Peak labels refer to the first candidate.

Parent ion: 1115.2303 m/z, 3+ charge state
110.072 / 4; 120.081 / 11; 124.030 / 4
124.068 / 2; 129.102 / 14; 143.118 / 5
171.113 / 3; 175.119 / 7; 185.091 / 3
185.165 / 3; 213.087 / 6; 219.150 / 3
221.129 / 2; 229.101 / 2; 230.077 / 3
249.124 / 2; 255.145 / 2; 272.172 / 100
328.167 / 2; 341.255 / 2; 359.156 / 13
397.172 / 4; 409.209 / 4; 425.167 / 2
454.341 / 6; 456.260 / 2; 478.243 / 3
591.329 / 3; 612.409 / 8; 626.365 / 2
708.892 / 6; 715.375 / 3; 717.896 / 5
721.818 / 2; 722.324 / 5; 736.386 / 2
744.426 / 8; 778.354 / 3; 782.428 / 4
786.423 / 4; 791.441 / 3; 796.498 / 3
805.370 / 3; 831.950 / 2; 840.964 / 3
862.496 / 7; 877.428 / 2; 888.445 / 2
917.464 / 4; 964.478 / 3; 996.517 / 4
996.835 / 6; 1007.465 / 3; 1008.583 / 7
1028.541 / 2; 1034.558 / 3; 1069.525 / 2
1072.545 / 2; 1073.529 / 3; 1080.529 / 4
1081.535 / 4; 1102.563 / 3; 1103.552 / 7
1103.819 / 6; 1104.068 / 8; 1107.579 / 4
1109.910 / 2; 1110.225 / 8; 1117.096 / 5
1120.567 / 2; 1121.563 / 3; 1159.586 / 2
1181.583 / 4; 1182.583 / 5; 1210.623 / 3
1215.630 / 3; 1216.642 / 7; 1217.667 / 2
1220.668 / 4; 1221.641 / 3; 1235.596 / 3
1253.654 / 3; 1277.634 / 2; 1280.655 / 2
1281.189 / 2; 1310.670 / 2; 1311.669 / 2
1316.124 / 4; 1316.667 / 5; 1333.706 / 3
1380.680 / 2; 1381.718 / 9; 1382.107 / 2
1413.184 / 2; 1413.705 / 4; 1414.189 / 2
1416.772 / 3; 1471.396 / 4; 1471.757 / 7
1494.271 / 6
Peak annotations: 175.119 [y1] | 786.423 [y8] | 917.464 [y9] | 1080.529 [y10] | 1181.583 [y11] | 1380.680 [y25(2+)] | 359.156 [b3] | 1028.541 [b9] | 964.478 [y18-17(2+)] | 1253.654 [b11-17] | 1381.718 [b12-18] | 877.428 [b16-17(2+)] | 1081.535 [y10 isotope] | 1182.583 [y11 isotope]
Putative IDs:
* KDDPKMTVLLEEAVNSYTKTYMAGNQALGR (0.90)
PTMs: none | Chemical formula: C144H235N39O48S2 | Mass error: +3.1 ppm | Intensity explained: 13% | Bonds covered: 8 of 29 | Protein match: Tetratricopeptide TPR_2 repeat protein (Amuc_0544, B2UP12) | Measured neutral mass: 3342.669 Da | Order not shown by the fragments: K1-D3, P4-K5, M6-L9, L10-K19, A23-G29

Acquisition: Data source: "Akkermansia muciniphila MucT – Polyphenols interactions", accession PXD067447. The specimen is from Akkermansia muciniphila ATCC BAA-835. Sample details: strain: MucT (ATCC BAA-835); material: cells; medium: basal medium; treatment: vehicle control; time: 12 h. Digestion of the proteins employed trypsin. Which instrument and fragmentation? Orbitrap Exploris 480 and HCD.